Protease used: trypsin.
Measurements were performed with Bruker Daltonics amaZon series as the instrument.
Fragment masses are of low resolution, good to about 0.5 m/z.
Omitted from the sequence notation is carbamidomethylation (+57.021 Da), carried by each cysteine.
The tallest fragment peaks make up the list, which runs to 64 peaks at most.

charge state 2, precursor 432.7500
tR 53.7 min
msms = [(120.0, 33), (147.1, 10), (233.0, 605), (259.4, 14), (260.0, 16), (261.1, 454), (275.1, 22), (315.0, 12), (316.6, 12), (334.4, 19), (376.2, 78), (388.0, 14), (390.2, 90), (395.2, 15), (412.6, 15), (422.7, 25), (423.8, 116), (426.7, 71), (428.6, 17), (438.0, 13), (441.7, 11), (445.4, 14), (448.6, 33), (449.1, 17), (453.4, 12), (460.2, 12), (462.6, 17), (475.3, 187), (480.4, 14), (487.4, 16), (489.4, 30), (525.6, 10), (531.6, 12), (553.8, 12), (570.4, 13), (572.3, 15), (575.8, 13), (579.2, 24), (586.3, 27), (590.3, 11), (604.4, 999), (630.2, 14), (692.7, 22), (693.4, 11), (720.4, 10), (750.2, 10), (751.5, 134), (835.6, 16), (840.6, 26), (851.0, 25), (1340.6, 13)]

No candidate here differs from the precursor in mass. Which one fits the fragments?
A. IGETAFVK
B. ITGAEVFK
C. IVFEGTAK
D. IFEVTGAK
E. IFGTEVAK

Selected: D, IFEVTGAK.

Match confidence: firm, 99%
Fragment ions:
604.4  y6
233.0  a2
261.1  b2
475.3  y5
751.5  y7
423.8  precursor-18(2+)
390.2  b3
120.0  immonium F
489.4  b4
586.3  y6-18
275.1  y3
590.3  b5
147.1  y1